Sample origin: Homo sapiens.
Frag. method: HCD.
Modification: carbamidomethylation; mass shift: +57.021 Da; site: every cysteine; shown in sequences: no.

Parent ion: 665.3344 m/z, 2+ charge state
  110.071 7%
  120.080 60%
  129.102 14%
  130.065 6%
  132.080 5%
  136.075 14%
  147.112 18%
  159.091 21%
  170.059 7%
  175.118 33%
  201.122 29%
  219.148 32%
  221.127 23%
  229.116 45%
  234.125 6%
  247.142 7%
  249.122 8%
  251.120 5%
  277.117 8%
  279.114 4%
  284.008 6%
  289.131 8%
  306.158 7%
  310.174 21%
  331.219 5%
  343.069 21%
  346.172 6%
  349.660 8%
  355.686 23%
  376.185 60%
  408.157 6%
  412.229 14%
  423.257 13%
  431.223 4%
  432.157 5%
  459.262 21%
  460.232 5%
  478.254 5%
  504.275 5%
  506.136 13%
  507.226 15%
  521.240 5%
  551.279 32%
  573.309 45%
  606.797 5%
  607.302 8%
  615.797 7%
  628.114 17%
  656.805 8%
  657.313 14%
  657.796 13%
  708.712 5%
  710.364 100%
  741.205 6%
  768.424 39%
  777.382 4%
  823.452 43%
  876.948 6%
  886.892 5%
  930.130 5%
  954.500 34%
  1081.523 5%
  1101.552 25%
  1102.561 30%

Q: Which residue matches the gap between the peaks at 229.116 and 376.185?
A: That is a gap of 147.069, so it matches phenylalanine (F) (residue mass 147.068).

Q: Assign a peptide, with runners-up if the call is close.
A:
1) VEFMIHNGNLR (99%)

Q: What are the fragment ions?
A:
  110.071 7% [imm(H)]
  120.080 60% [imm(F)]
  129.102 14% [?]
  130.065 6% [?]
  132.080 5% [?]
  136.075 14% [?]
  147.112 18% [?]
  159.091 21% [?]
  170.059 7% [?]
  175.118 33% [y1]
  201.122 29% [a2]
  219.148 32% [?]
  221.127 23% [?]
  229.116 45% [b2]
  234.125 6% [?]
  247.142 7% [?]
  249.122 8% [internal-EF-CO]
  251.120 5% [internal-FM-CO]
  277.117 8% [internal-EF]
  279.114 4% [internal-FM]
  284.008 6% [?]
  289.131 8% [?]
  306.158 7% [?]
  310.174 21% [?]
  331.219 5% [?]
  343.069 21% [?]
  346.172 6% [?]
  349.660 8% [?]
  355.686 23% [y6++]
  376.185 60% [b3]
  408.157 6% [internal-EFM]
  412.229 14% [y7++]
  423.257 13% [?]
  431.223 4% [?]
  432.157 5% [?]
  459.262 21% [y4]
  460.232 5% [?]
  478.254 5% [?]
  504.275 5% [?]
  506.136 13% [?]
  507.226 15% [b4]
  521.240 5% [internal-EFMI]
  551.279 32% [y9++]
  573.309 45% [y5]
  606.797 5% [y10-H2O++]
  607.302 8% [y10-NH3++]
  615.797 7% [y10++]
  628.114 17% [?]
  656.805 8% [?]
  657.313 14% [?]
  657.796 13% [?]
  708.712 5% [?]
  710.364 100% [y6]
  741.205 6% [?]
  768.424 39% [?]
  777.382 4% [?]
  823.452 43% [y7]
  876.948 6% [?]
  886.892 5% [?]
  930.130 5% [?]
  954.500 34% [y8]
  1081.523 5% [?]
  1101.552 25% [y9]
  1102.561 30% [y9 iso1]

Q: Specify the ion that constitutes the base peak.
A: m/z 710.364 is identified as y6, representing the last 6 residues (HNGNLR), charge 1+.

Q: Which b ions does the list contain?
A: b2, b3 and b4.

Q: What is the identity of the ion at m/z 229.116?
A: The peak at m/z 229.116 belongs to b2, i.e. the first 2 residues (VE), charge 1+.